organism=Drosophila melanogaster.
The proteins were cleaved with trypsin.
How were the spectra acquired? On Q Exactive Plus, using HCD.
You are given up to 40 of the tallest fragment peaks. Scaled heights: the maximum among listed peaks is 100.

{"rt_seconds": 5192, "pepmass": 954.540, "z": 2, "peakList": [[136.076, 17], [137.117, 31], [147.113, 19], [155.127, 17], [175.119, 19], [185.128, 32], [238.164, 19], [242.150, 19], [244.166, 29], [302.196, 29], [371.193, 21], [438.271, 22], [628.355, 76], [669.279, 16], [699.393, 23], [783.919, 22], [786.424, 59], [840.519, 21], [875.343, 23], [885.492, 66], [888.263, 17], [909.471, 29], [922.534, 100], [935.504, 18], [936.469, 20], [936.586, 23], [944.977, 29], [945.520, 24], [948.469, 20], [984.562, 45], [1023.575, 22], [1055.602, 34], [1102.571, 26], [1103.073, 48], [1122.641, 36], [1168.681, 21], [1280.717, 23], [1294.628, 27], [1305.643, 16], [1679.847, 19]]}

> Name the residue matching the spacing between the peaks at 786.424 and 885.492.
Peak-to-peak difference 99.068; matches valine (V), residue mass 99.068.

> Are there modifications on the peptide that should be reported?
Yes, the peptide has a heavy SILAC label on K2, oxidation on M6 and a heavy SILAC label on K17.

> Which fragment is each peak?
922.534 prec-CH4SO++
628.355 y5
885.492 y8
786.424 y7
984.562 y9
1122.641 b10
1055.602 y10
185.128 internal LA
137.117 y1-H2O
302.196 y2
945.520 prec-H2O++
699.393 y6
1280.717 b12
1023.575 b9
1168.681 y11
242.150 internal LQ
238.164 b2
155.127 y1

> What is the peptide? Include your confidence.
TK[+8.0142]LQNM[+15.9949]LAVVSAPTQFK[+8.0142]
ID confidence: 99%